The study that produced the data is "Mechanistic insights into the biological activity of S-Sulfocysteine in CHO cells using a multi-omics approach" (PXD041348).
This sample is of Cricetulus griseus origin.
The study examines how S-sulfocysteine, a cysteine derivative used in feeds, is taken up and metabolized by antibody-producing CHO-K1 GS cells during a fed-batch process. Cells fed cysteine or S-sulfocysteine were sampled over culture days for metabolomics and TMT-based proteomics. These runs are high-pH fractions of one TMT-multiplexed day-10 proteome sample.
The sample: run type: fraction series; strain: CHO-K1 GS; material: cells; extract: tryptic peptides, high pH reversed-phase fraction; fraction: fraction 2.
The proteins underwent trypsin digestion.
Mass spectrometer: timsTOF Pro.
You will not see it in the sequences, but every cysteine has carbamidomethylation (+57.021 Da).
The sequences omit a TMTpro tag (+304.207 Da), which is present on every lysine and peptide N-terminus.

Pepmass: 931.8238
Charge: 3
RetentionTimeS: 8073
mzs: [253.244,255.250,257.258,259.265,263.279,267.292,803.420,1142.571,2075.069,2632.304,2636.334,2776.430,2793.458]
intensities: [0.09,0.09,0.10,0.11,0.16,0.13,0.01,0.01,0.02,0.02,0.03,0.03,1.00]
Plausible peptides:
- LGEDNINVVEGNEQFISASK and a sodium ion in place of a proton (+21.982 Da), position not fixed by the fragments	possible
Peak assignments: y(16) (2075.069), precursor (2793.458)